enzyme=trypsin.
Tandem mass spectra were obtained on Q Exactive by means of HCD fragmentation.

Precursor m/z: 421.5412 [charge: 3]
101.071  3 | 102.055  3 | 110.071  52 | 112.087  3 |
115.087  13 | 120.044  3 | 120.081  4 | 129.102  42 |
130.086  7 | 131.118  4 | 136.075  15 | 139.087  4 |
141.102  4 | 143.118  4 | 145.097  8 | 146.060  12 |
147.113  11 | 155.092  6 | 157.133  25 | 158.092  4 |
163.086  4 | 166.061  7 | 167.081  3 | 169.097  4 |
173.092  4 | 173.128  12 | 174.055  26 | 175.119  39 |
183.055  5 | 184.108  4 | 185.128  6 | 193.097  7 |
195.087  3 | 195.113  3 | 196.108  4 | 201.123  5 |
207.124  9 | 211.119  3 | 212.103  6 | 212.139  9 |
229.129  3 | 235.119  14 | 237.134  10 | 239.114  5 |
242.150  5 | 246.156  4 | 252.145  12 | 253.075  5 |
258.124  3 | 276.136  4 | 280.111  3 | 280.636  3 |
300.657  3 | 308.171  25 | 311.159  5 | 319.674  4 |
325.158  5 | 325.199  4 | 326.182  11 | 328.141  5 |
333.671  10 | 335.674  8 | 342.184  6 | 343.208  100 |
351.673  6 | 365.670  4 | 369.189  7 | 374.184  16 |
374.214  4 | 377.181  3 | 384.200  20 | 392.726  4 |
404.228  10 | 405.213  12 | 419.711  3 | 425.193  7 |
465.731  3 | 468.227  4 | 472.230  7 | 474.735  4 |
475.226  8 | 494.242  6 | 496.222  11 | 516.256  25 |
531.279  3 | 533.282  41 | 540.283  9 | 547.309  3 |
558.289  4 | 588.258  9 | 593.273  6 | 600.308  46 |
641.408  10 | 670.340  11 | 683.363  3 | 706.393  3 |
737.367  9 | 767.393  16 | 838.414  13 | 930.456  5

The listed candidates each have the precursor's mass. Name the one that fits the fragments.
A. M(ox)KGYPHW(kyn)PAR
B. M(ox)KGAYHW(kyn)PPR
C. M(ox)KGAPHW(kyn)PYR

Option A: M(ox)KGYPHW(kyn)PAR.

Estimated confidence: 90%
Peak labels: {"y1": 175.12, "y2": 246.16, "y3": 343.21, "y4": 533.28, "y5": 670.34, "y5^2+": 335.67, "y6": 767.39, "y6^2+": 384.20, "y7": 930.46, "y7^2+": 465.73, "y8^2+": 494.24, "y9^2+": 558.29, "b2": 276.14, "b3^2+": 167.08, "b4": 496.22, "b5": 593.27, "b6^2+": 365.67, "y1-NH3": 158.09, "y2-NH3": 229.13, "y3-H2O": 325.20, "y3-NH3": 326.18, "y4-NH3": 516.26, "b2-CH4SO": 212.14, "b2-H2O": 258.12, "a4": 468.23, "internal PHW(kyn)": 425.19, "internal YPHW(kyn)": 588.26, "immonium H": 110.07, "immonium R-NH3": 112.09, "immonium Y": 136.08}